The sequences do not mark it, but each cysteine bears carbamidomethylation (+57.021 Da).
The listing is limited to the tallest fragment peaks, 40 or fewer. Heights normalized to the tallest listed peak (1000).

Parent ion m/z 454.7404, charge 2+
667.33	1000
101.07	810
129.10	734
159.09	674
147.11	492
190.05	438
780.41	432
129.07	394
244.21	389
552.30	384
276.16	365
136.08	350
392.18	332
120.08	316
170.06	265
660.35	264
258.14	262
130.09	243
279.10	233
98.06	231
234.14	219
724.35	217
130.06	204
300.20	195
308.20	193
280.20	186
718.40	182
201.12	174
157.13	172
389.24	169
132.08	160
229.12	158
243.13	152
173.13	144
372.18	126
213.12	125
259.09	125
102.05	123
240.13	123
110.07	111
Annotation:
m/z 101.07: a2
m/z 102.05: E immonium
m/z 129.07: b2
m/z 129.10: y1-H2O
m/z 130.09: y1-NH3
m/z 136.08: Y immonium
m/z 147.11: y1
m/z 201.12: internal-ID-CO
m/z 229.12: internal-ID
m/z 243.13: internal-IE
m/z 258.14: y2-H2O
m/z 276.16: y2
m/z 279.10: internal-DY
m/z 389.24: y3
m/z 392.18: internal-IDY
m/z 552.30: y4
m/z 667.33: y5
m/z 780.41: y6
Ranking:
* GAIDYIEK - confident, 99%
Calculated mass: 907.4651 Da | Cleavages seen: 6 of 7 | From protein: AP5B1 C-terminal domain-containing protein (EHI_023480, C4LUQ7) | Protein positions: 177-184 | Protein's organism: Entamoeba histolytica | Neutral mass: 907.466 Da | Order not shown by the fragments: G1-A2

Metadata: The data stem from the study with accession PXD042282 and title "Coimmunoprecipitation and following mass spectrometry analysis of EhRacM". The analysed material came from Entamoeba histolytica HM-1:IMSS. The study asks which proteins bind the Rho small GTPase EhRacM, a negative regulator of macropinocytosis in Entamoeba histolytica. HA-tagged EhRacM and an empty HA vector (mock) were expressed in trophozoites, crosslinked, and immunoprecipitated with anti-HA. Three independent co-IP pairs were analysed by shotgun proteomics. The sample: strain: HM-1:IMSS; material: trophozoites; genotype: empty vector (pEhEx-HA mock); treatment: DSP crosslinking; medium: BIS medium; extract: anti-HA co-immunoprecipitation eluate. Digested with trypsin. MS instrument: Orbitrap Fusion Lumos.